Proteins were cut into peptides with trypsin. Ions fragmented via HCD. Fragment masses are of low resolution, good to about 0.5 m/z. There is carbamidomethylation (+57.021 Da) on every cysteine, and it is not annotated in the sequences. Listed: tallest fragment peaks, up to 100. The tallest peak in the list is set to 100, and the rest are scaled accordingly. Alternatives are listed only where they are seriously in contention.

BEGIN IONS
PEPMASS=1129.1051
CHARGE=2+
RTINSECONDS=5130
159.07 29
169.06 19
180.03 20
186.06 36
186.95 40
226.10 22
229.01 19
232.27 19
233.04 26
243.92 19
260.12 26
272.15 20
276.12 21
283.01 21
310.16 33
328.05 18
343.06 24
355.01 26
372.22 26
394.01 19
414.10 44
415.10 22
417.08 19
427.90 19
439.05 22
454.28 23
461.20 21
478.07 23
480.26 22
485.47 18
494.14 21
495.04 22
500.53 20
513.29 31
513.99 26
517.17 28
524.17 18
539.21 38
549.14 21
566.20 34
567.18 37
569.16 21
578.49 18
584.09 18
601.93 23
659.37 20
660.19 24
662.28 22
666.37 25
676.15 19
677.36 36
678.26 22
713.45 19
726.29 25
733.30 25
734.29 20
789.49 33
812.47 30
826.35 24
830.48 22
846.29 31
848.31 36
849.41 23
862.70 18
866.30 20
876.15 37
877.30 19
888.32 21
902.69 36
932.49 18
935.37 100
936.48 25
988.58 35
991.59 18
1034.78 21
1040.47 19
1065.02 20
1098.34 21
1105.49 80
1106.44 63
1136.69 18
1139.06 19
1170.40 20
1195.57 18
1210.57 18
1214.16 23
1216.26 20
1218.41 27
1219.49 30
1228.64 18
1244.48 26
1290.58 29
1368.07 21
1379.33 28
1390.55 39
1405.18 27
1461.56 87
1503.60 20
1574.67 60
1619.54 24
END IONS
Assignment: AVLGENVIATALGLSGGGSQSDLK 0.90
Mods: none | Formula: C96H165N27O35 | Mass error: -0.2 ppm | Bond coverage: 10 of 23
Explained peaks: y2 (260.12); y6 (677.36); y9 (848.31); y10 (935.37); y12 (1105.49); y13 (1218.41); y15 (1390.55); y16 (1461.56); y17 (1574.67); b6 (584.09); y6-NH3 (660.19); b6-H2O (566.20); b6-NH3 (567.18); b7-NH3 (666.37); y10 isotope (936.48); y12 isotope (1106.44)